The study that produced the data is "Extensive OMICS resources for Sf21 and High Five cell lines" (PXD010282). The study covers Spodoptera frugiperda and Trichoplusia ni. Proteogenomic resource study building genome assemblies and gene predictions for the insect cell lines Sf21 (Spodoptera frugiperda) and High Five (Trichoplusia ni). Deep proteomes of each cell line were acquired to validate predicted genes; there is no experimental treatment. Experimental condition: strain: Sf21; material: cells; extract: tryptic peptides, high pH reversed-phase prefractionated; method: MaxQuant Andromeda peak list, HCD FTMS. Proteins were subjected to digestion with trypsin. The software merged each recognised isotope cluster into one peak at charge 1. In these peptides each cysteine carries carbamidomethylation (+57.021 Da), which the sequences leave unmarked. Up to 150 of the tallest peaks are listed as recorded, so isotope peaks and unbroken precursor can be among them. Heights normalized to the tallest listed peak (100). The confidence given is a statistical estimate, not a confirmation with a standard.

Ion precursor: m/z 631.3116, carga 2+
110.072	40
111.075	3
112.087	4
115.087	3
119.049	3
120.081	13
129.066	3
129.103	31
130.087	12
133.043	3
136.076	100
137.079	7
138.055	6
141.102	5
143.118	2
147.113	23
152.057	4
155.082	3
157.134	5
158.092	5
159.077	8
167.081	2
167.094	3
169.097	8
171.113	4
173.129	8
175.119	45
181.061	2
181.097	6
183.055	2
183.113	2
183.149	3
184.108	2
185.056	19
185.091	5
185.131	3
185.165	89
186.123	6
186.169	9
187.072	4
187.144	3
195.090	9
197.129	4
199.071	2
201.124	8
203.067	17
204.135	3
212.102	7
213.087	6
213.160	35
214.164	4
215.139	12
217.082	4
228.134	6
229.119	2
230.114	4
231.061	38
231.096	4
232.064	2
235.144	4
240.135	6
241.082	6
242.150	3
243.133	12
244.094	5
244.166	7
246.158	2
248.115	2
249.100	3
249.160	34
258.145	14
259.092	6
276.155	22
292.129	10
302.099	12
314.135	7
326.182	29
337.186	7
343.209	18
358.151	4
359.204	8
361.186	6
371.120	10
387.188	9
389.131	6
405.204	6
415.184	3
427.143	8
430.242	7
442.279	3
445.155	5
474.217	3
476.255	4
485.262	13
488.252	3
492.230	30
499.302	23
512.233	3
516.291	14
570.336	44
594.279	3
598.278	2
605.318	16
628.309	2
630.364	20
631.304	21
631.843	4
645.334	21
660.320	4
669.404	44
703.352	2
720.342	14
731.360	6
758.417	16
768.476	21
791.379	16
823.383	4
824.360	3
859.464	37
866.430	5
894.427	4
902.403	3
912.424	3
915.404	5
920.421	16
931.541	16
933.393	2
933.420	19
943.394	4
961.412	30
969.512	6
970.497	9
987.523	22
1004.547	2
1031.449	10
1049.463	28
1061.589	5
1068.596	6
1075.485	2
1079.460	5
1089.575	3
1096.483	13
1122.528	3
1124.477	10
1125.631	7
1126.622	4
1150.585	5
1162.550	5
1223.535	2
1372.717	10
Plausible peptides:
* VLEEADISEEK, 0.99
Precursor error: +0.1 ppm | Share of listed intensity explained: 24% | Bonds covered: 9 of 10 | Neutral mass: 1260.609 Da | Residues whose order the peaks leave open: S8-E9
Fragment assignments:
  147.113 y1
  276.155 y2
  492.230 y4
  605.318 y5
  720.342 y6
  791.379 y7
  920.421 y8
  1049.463 y9
  1162.550 y10
  213.160 b2
  129.103 y1-H2O
  130.087 y1-NH3
  258.145 y2-H2O
  387.188 y3-H2O
  474.217 y4-H2O
  902.403 y8-H2O
  1031.449 y9-H2O
  185.165 a2
  445.155 EEAD internal
  186.169 a2 isotope
  214.164 b2 isotope